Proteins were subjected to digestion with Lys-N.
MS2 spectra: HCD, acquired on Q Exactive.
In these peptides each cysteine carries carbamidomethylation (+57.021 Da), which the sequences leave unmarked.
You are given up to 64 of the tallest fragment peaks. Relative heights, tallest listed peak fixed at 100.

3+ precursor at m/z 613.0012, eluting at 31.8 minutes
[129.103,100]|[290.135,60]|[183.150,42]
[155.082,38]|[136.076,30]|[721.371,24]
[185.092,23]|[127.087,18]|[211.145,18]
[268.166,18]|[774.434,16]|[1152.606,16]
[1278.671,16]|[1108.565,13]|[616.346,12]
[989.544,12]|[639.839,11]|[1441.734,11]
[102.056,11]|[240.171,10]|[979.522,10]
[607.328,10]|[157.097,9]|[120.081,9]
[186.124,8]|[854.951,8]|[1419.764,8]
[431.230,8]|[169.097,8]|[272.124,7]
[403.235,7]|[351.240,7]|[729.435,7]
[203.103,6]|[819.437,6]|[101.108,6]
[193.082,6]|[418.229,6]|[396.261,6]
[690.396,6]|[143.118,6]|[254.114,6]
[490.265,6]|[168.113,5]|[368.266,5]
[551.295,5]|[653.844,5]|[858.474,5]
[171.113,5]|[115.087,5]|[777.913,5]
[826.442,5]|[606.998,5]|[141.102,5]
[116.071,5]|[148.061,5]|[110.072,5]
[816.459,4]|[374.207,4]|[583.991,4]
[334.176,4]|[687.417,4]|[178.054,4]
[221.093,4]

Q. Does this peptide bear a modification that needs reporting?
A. The answer is no.

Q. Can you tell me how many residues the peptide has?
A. 16 residues.

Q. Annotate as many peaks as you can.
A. 193.082 (y2) | 290.135 (y3) | 418.229 (y4) | 687.417 (y6) | 816.459 (y7) | 979.522 (y8) | 490.265 (y8^2+) | 1108.565 (y9) | 1278.671 (y11) | 639.839 (y11^2+) | 1441.734 (y12) | 721.371 (y12^2+) | 777.913 (y13^2+) | 826.442 (y14^2+) | 551.295 (y14^3+) | 854.951 (y15^2+) | 186.124 (b2) | 396.261 (b4) | 616.346 (b6) | 729.435 (b7) | 858.474 (b8) | 653.844 (b11^2+) | 1419.764 (b12) | 774.434 (b13^2+) | 272.124 (y3-18) | 168.113 (b2-18) | 169.097 (b2-17) | 101.108 (a1) | 368.266 (a4) | 606.998 (prec-18^3+) | 607.328 (prec-17^3+) | 127.087 (internal GP-28) | 143.118 (internal GI-28) | 155.082 (internal GP) | 157.097 (internal PS-28) | 171.113 (internal GI) | 183.150 (internal PI-28) | 185.092 (internal PS) | 211.145 (internal PI) | 221.093 (internal YG) | 268.166 (internal GPI) | 334.176 (internal IYG) | 374.207 (internal PIY) | 431.230 (internal GPIY) | 102.056 (imm(E)) | 136.076 (imm(Y))

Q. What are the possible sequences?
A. {"KGPIYGIEYERIKPSS": 0.99}